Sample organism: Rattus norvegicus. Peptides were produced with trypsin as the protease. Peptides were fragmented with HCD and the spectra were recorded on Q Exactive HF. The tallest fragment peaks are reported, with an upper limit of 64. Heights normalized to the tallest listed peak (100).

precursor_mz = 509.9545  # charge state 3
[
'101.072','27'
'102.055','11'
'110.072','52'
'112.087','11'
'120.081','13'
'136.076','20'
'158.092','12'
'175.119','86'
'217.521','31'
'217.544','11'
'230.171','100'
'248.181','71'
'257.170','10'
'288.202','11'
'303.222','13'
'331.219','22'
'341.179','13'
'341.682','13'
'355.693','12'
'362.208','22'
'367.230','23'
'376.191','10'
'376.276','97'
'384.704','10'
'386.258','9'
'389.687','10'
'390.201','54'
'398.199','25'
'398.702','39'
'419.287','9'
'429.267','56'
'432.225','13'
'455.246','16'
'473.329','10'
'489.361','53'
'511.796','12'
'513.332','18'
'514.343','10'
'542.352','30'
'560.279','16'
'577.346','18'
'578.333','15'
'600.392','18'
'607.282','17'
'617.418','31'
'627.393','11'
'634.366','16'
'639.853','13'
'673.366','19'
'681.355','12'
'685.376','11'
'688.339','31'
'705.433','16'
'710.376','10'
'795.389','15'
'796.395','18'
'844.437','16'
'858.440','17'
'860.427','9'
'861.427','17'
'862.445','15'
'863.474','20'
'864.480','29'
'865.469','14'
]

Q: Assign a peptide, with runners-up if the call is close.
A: {"(tmt)-AQLQGQLQQER": 0.99}

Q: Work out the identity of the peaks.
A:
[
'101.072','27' imm Q
'102.055','11' imm E
'110.072','52' n/a
'112.087','11' imm R-17
'120.081','13' n/a
'136.076','20' n/a
'158.092','12' y1-17
'175.119','86' y1
'217.521','31' n/a
'217.544','11' n/a
'230.171','100' tag ion
'248.181','71' n/a
'257.170','10' n/a
'288.202','11' n/a
'303.222','13' n/a
'331.219','22' n/a
'341.179','13' n/a
'341.682','13' n/a
'355.693','12' n/a
'362.208','22' n/a
'367.230','23' n/a
'376.191','10' n/a
'376.276','97' n/a
'384.704','10' n/a
'386.258','9' n/a
'389.687','10' n/a
'390.201','54' n/a
'398.199','25' n/a
'398.702','39' n/a
'419.287','9' n/a
'429.267','56' b2
'432.225','13' y3
'455.246','16' n/a
'473.329','10' n/a
'489.361','53' n/a
'511.796','12' n/a
'513.332','18' n/a
'514.343','10' n/a
'542.352','30' b3
'560.279','16' y4
'577.346','18' n/a
'578.333','15' n/a
'600.392','18' n/a
'607.282','17' n/a
'617.418','31' n/a
'627.393','11' n/a
'634.366','16' n/a
'639.853','13' n/a
'673.366','19' y5
'681.355','12' n/a
'685.376','11' n/a
'688.339','31' n/a
'705.433','16' n/a
'710.376','10' n/a
'795.389','15' n/a
'796.395','18' n/a
'844.437','16' n/a
'858.440','17' y7
'860.427','9' n/a
'861.427','17' n/a
'862.445','15' n/a
'863.474','20' n/a
'864.480','29' n/a
'865.469','14' n/a
]

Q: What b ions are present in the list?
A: b2 and b3.